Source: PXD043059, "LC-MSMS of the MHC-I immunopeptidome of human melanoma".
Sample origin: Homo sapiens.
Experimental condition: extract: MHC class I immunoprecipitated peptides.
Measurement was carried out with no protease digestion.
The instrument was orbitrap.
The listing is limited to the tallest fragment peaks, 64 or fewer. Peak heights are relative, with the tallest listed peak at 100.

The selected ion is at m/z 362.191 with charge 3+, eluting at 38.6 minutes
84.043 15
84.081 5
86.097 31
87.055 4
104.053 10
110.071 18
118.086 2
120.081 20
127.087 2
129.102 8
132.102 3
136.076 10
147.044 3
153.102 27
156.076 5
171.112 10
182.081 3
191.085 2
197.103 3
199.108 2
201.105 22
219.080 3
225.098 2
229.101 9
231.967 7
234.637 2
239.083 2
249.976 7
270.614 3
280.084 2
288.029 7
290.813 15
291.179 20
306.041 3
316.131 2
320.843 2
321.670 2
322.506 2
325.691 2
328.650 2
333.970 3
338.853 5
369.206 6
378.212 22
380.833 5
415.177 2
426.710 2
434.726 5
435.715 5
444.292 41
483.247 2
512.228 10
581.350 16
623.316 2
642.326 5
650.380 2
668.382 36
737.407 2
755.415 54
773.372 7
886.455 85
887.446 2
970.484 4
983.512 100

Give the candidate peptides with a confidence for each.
{"TPMSSHGRVL": "confident"}

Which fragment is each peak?
132.102 -> y1 | 444.292 -> y4 | 581.350 -> y5 | 291.179 -> y5^2 | 668.382 -> y6 | 755.415 -> y7 | 378.212 -> y7^2 | 886.455 -> y8 | 983.512 -> y9 | 199.108 -> b2 | 325.691 -> y6-H2O^2 | 737.407 -> y7-H2O | 369.206 -> y7-H2O^2 | 434.726 -> y8-H2O^2 | 483.247 -> y9-H2O^2 | 171.112 -> a2 | 191.085 -> internal MS-CO | 197.103 -> internal SH-CO | 201.105 -> internal PM-CO | 219.080 -> internal MS | 225.098 -> internal SH | 229.101 -> internal PM | 316.131 -> internal PMS | 86.097 -> immonium L/I | 104.053 -> immonium M | 110.071 -> immonium H

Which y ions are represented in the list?
y1, y4, y5, y6, y7, y8 and y9.

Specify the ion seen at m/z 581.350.
m/z: 581.350 | Ion: y5 | Description: the last 5 residues (HGRVL), charge 1+